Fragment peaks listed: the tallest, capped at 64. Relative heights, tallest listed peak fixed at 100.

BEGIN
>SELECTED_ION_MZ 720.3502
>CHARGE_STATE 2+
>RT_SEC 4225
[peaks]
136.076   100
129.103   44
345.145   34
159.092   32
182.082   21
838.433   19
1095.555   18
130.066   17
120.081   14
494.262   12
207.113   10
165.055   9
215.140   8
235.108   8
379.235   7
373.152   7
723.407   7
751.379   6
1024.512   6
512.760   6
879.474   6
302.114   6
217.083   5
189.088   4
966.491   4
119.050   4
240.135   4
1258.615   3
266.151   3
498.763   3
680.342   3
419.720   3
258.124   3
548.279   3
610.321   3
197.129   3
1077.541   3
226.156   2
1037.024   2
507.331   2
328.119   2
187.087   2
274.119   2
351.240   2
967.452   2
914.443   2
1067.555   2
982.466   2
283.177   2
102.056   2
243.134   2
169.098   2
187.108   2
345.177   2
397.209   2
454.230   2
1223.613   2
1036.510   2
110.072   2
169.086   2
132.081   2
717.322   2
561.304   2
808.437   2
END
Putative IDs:
  SEKPPAIDWAYY [99%]
Mods: none | Matched intensity: 68% | Bonds covered: 8 of 11 | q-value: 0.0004 | Protein match: ATP synthase peripheral stalk subunit d, mitochondrial (Atp5pd, Q9DCX2) | Position in protein: 46-57 | Taxon: Mus musculus | Stretches of unproven order: S1-E2, P4-A6
Ion assignments: y1 182.082, y2 345.145, y10 1223.613, b2 217.083, b3 345.177, b6 610.321, b7 723.407, b8 838.433, b8(2+) 419.720, b9 1024.512, b9(2+) 512.760, b10 1095.555, b10(2+) 548.279, b11 1258.615, b10-H2O 1077.541, a2 189.088, a10 1067.555, int PA 169.098, int AY-CO 207.113, int KP 226.156, int AY 235.108, int WA 258.124, int PPA 266.151, int DW-CO 274.119, int DW 302.114, int DWA 373.152, int PPAI 379.235, int PAID 397.209, int PPAID 494.262, int PPAIDW 680.342, immonium E 102.056, immonium Y 136.076, immonium W 159.092

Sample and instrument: The biological source of the sample is Mus musculus. Sample conditions: material: brain; strain: C57BL/KS; genotype: Lepr db/+; health: lean control; time: age 15 weeks. Data were acquired on peptides that had not been treated with a protease. Fragmentation type: HCD.